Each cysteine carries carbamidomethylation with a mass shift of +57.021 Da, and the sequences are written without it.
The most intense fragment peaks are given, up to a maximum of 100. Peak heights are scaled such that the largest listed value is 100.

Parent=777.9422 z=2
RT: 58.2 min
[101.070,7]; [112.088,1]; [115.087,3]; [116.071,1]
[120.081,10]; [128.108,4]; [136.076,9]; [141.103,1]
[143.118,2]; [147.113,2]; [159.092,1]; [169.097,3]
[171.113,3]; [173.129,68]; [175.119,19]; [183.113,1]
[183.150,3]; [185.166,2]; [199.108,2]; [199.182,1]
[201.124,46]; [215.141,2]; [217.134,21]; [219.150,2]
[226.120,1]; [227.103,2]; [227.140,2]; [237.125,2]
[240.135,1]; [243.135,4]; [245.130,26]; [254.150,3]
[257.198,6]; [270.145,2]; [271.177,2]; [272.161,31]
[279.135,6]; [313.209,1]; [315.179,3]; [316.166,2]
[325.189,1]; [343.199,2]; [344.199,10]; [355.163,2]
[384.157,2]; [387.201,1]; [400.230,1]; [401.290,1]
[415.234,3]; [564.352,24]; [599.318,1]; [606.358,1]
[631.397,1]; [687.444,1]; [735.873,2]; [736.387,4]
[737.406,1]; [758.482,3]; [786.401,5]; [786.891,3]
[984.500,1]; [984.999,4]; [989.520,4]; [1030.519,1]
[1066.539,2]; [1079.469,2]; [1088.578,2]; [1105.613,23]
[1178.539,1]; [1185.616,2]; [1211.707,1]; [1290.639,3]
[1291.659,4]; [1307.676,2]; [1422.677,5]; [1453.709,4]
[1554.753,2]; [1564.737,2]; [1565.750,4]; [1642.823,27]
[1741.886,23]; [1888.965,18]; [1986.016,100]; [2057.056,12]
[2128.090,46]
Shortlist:
#1 IETPEQVAGVIATVK, probability 90%
Modified residues: none
Molecular formula: C69H119N17O23
Calculated mass: 1553.8665 Da
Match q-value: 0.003
Stretches of unproven order: I1-E2, P4-V7, G9-V14
Matched peaks: y1 (147.11); a2 (215.14); b2 (243.14); y12^2 (606.36); y7 (687.44); y8 (758.48); y12 (1211.71)
Probable co-eluting peptide: TVAAPFVATYSDVNRGDYLIR, 3+, precursor 776.74. Ions: y1 (175.12); b2 (201.12); b3 (272.16); b4 (343.20); y3 (401.29); y4 (564.35); y9 (1105.61); y11 (1307.68); y14 (1642.82); y15 (1741.89); y16 (1888.97); y17 (1986.02); y18 (2057.06); y19 (2128.09)

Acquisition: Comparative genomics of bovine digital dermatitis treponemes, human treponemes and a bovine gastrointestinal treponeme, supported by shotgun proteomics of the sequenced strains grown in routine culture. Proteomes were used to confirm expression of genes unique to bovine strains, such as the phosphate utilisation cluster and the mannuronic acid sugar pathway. Sample details: material: cell pellet. Enzyme: trypsin. Spectrometer: Q Exactive.